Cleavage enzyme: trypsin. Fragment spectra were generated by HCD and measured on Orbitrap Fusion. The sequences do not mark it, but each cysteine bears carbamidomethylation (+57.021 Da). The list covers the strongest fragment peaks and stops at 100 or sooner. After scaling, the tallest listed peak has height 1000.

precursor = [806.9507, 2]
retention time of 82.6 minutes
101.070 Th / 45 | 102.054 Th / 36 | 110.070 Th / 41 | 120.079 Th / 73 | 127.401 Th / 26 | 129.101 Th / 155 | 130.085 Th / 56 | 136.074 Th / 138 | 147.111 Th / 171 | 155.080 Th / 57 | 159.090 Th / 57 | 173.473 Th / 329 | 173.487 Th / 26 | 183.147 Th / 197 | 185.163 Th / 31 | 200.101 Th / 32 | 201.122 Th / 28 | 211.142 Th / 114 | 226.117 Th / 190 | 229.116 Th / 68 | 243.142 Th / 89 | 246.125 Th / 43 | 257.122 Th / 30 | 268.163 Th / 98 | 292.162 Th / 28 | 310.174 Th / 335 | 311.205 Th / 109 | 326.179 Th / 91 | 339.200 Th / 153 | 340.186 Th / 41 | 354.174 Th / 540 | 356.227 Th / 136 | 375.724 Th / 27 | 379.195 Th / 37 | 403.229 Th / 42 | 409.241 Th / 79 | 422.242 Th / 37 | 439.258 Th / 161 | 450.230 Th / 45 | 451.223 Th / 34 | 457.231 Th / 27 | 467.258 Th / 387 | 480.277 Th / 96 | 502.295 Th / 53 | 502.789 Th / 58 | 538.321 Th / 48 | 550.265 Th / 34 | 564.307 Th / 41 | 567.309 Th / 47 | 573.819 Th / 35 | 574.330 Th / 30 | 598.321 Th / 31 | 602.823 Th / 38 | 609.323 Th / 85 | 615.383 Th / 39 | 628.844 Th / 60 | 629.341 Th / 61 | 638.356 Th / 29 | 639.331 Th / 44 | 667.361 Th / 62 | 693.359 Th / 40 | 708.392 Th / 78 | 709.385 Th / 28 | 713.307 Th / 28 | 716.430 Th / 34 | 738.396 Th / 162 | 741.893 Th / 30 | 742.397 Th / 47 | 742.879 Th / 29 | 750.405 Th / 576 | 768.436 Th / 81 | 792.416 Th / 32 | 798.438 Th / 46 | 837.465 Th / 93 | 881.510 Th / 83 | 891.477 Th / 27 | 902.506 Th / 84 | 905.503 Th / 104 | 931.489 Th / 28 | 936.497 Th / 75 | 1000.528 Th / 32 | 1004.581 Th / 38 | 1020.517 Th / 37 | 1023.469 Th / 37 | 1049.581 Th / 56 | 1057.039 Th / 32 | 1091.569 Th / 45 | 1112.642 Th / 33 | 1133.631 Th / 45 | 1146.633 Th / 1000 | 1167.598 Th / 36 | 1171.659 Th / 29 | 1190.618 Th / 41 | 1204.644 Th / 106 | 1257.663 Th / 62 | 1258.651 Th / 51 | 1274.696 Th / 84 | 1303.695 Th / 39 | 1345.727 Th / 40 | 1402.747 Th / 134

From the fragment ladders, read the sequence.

For the precursor at m/z 806.9507 in charge state 2+, the neutral mass is 1611.887 Da.

In the y series, reading runs from the C-terminus and begins at water plus a proton (19.018):
y1 147.111: +128.093 = K
y2 310.174: +163.063 = Y
y3 409.241: +99.067 = V
y4 480.277: +71.036 = A
y5 609.323: +129.046 = E
y6 708.392: +99.069 = V
y8 936.497: +228.105 = a gap that may be D + L/I, or E + V, or M + P, or N + N (this step gives no order)
y9 1049.581: +113.084 = L/I
y10 1146.633: +97.052 = P
y11 1274.696: +128.063 = Q
y12 1345.727: +71.031 = A
y13 1402.747: +57.020 = G
From the last y ion to the whole peptide (MH+): 210.15 = a gap that may be L/I + P (this step gives no order)

With a proton (1.007) as the starting point, the b ladder from the N-terminus reads:
b2 211.142: +210.135 = a gap that may be L/I + P (this step gives no order)
b3 268.163: +57.021 = G
b4 339.200: +71.037 = A
b5 467.258: +128.058 = Q
b6 564.307: +97.049 = P
b 905.503: +341.196 = an unread stretch
b 1004.581: +99.078 = V
b 1204.644: +200.063 = a gap that may be A + E (this step gives no order)
(MH+ - H2O) less the final b ion: 390.24 = an unread stretch

From these steps alone: [210.135 Da]GAQPL[228.105 Da]VEAVYK. Any L could be I.

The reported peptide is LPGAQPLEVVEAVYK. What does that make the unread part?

Gap 210.135 -> LP (210.137)
Gap 228.105 -> EV (228.111)
Whole peptide: calculated 1611.887 Da, measured 1611.887.

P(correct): 99%
Matched peaks:
- 101.070: immonium Q
- 102.054: immonium E
- 129.101: y1-H2O
- 130.085: y1-NH3
- 136.074: immonium Y
- 147.111: y1
- 155.080: internal-PG
- 183.147: a2
- 200.101: internal-AQ
- 201.122: internal-EV-CO
- 211.142: b2
- 226.117: internal-QP
- 229.116: internal-EV
- 257.122: internal-GAQ
- 268.163: b3
- 292.162: y2-H2O
- 310.174: y2
- 311.205: a4
- 339.200: b4
- 340.186: internal-PLE
- 354.174: internal-PGAQ
- 409.241: y3
- 450.230: b5-NH3
- 451.223: internal-PGAQP
- 467.258: b5
- 480.277: y4
- 538.321: internal-PLEVV
- 564.307: b6
- 573.819: y10 2+
- 609.323: y5
- 628.844: y11-H2O 2+
- 629.341: y11-NH3 2+
- 667.361: internal-PLEVVE
- 693.359: y13-NH3 2+
- 708.392: y6
- 741.893: y14-NH3 2+
- 742.397: y14-NH3 2+ isotope
- 750.405: y14 2+
- 798.438: precursor-NH3 2+
- 905.503: b9
- 936.497: y8
- 1004.581: b10
- 1049.581: y9
- 1146.633: y10
- 1204.644: b12
- 1257.663: y11-NH3
- 1274.696: y11
- 1345.727: y12
- 1402.747: y13